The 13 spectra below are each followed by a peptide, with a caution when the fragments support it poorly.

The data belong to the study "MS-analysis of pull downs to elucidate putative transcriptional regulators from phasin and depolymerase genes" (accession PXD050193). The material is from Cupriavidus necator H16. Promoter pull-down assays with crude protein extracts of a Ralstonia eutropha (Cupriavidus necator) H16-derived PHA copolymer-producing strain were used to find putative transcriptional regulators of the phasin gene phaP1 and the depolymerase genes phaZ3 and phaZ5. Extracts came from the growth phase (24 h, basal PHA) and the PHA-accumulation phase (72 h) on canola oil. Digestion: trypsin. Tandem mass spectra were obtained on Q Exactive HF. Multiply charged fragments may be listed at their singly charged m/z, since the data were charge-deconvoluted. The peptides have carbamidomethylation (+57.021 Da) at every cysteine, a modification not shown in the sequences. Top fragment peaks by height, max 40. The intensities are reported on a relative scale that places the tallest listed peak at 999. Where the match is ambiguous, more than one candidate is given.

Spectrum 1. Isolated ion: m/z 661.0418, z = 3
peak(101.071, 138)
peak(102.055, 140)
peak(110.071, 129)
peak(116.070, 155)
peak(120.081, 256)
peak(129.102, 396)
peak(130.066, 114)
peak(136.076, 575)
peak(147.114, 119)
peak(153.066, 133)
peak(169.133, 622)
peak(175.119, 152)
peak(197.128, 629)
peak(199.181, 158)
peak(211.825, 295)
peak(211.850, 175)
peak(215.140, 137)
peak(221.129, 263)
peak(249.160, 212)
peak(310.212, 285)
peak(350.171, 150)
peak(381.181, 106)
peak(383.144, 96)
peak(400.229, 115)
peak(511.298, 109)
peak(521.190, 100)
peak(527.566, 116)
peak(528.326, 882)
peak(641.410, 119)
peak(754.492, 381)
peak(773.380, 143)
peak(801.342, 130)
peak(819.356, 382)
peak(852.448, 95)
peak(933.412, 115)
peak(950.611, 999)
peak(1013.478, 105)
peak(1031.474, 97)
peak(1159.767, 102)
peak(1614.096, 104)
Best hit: unidentified

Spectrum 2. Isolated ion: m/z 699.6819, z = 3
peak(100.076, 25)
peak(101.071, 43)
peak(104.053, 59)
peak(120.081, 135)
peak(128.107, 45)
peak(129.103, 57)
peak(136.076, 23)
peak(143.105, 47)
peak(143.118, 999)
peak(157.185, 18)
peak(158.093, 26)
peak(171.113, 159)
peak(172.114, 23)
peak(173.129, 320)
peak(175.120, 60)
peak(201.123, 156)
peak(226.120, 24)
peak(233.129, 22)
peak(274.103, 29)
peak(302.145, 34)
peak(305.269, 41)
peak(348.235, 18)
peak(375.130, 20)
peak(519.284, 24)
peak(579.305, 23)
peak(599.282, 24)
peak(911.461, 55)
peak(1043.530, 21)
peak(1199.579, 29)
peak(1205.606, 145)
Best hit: not identified

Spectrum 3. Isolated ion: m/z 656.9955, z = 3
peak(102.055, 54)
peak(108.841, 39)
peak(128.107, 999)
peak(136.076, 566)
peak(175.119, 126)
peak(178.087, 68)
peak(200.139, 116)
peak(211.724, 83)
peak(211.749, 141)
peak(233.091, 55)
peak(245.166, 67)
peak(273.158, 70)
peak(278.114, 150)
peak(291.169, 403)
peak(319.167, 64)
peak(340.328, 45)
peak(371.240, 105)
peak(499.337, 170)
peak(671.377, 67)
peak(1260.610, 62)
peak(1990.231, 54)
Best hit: no confident match

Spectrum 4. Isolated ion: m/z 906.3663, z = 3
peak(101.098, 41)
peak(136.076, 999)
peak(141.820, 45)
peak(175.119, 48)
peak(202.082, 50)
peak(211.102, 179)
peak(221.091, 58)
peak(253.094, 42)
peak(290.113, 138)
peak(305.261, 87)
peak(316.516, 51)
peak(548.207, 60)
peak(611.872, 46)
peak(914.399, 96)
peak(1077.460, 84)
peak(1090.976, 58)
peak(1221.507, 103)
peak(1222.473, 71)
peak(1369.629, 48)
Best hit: none found

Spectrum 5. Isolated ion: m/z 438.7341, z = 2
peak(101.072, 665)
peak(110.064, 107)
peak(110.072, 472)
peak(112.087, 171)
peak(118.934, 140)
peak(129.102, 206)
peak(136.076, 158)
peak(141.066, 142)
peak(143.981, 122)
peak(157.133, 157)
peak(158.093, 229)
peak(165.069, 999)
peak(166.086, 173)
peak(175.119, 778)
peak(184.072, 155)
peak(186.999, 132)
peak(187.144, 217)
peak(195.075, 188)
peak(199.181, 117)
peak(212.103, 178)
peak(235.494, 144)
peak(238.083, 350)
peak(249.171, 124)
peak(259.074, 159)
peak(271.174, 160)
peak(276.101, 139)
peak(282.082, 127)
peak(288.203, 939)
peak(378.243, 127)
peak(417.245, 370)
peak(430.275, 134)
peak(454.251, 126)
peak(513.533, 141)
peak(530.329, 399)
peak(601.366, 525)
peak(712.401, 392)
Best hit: M[+15.9949]QAIEIR, probability 0.95
Mods: oxidation on M1; Elemental formula: C36H65N11O12S; Monoisotopic mass: 875.4535 Da
Ion assignments: 101.07 (immonium Q); 112.09 (immonium R-NH3); 158.09 (y1-NH3); 175.12 (y1); 212.10 (b2-CH4SO); 259.07 (b2-NH3); 271.17 (y2-NH3); 276.10 (b2); 288.20 (y2); 417.25 (y3); 530.33 (y4); 601.37 (y5); 712.40 (y6-NH3)

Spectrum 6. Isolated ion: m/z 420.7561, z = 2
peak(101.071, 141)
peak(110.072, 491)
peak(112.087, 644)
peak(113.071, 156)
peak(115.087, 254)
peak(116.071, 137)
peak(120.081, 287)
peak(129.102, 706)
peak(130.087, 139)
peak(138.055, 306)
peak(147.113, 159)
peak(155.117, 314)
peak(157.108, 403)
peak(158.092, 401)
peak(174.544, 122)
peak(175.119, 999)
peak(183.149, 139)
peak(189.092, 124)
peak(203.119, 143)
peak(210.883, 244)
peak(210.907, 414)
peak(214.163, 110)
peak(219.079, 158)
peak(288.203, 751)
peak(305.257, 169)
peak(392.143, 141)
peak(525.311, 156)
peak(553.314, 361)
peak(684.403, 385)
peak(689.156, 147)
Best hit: no reliable match

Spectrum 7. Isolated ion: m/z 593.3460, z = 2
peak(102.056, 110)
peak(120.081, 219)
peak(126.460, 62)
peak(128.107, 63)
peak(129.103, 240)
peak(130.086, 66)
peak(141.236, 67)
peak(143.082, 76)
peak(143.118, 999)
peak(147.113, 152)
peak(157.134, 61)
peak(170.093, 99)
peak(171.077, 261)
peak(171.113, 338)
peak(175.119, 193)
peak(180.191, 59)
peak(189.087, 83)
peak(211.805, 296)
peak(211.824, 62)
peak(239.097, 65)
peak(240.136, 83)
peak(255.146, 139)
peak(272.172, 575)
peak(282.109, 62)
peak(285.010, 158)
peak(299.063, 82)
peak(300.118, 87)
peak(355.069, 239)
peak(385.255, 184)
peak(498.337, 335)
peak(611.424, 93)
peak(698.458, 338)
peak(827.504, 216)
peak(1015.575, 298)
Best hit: no confident match

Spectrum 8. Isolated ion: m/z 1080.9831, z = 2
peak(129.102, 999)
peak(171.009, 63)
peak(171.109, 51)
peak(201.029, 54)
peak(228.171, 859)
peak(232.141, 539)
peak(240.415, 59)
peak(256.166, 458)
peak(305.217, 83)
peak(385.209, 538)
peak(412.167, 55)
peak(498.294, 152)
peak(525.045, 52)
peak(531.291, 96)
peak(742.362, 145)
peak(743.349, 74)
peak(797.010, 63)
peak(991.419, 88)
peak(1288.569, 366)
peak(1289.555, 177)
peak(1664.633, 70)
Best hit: unknown

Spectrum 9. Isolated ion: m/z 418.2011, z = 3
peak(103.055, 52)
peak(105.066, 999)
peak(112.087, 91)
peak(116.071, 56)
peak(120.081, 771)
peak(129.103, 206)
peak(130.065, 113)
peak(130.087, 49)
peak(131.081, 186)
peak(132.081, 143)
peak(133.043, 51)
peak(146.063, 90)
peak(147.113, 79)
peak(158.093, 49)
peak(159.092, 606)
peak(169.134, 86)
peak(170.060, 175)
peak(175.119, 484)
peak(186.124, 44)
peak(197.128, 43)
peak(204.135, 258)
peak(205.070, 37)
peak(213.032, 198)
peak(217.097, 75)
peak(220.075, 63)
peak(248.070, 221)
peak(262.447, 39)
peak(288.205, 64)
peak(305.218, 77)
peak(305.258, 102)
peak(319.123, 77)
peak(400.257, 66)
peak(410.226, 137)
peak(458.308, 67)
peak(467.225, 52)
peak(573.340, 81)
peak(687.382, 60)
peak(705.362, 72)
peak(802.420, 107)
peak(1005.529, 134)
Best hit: SCWPVRYER, probability 0.85
Mods: only the fixed ones; Elemental formula: C55H81N17O15S; Monoisotopic mass: 1251.5819 Da
Ion assignments: 112.09 (immonium R-NH3); 133.04 (immonium C(cam)); 158.09 (y1-NH3); 159.09 (immonium W); 175.12 (y1); 220.08 (a2); 248.07 (b2); 410.23 (y6^2); 467.23 (y3); 705.36 (y5-NH3); 802.42 (y6-NH3); 1005.53 (y7)

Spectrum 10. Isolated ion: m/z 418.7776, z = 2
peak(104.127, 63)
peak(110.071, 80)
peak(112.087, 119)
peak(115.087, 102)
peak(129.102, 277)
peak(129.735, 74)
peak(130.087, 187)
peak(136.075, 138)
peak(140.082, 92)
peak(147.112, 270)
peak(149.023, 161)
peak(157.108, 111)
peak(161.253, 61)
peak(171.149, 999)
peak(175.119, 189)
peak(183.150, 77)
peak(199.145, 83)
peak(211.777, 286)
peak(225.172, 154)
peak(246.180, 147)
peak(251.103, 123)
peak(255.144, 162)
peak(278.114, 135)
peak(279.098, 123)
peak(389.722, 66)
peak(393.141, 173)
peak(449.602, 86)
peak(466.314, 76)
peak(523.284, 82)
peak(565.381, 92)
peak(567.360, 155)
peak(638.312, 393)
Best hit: RIPVVPR, probability 0.90
Mods: none; Elemental formula: C38H69N13O8; Monoisotopic mass: 835.5392 Da
Ion assignments: 112.09 (immonium R-NH3); 157.11 (y1-H2O); 175.12 (y1); 255.14 (y2-NH3); 466.31 (b4); 565.38 (b5); 567.36 (y5)

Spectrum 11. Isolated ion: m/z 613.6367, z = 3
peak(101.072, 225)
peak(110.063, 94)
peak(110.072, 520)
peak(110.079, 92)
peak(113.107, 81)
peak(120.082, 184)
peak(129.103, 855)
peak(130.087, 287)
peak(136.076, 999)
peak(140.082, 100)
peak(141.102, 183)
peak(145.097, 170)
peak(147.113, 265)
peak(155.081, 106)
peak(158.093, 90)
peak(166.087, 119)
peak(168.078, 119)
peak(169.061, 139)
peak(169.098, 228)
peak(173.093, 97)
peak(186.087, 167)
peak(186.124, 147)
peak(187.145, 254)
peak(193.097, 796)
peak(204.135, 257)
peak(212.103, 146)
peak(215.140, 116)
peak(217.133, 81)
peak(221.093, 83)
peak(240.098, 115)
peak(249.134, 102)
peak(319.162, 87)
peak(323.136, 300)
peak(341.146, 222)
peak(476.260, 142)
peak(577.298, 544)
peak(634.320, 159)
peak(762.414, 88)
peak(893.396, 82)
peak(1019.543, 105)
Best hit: unknown

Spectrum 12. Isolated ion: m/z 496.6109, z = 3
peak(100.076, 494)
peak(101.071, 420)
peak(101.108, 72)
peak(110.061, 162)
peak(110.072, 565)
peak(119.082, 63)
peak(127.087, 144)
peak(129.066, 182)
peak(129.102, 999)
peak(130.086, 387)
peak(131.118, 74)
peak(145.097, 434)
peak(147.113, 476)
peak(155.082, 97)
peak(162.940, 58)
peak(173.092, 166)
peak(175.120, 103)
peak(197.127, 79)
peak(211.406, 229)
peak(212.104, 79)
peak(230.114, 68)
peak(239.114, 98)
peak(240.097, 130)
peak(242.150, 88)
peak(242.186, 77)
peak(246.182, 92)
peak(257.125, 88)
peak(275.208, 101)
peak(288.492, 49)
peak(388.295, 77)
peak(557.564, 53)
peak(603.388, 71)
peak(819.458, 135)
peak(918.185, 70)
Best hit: no confident match

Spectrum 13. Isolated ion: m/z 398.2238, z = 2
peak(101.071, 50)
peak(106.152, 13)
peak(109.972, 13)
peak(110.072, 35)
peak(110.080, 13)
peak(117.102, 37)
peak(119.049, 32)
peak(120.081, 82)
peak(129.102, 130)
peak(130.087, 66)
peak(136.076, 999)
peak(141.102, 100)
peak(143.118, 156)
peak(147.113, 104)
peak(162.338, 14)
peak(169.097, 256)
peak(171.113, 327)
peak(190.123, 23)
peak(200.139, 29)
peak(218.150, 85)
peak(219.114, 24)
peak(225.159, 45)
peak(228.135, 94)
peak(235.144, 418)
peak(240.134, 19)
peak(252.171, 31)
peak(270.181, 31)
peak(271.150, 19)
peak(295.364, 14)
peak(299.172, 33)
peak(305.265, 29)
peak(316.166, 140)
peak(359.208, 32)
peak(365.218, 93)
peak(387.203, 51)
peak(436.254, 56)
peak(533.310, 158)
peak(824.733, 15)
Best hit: YVPAFAK, probability 0.90
Mods: none; Elemental formula: C40H58N8O9; Monoisotopic mass: 794.4327 Da
Ion assignments: 120.08 (immonium F); 129.10 (y1-H2O); 130.09 (y1-NH3); 136.08 (immonium Y); 141.10 (internal-PA-CO); 147.11 (y1); 169.10 (internal-PA); 200.14 (y2-H2O); 218.15 (y2); 219.11 (internal-AF); 235.14 (a2); 316.17 (internal-PAF); 365.22 (y3); 387.20 (internal-PAFA); 436.25 (y4); 533.31 (y5)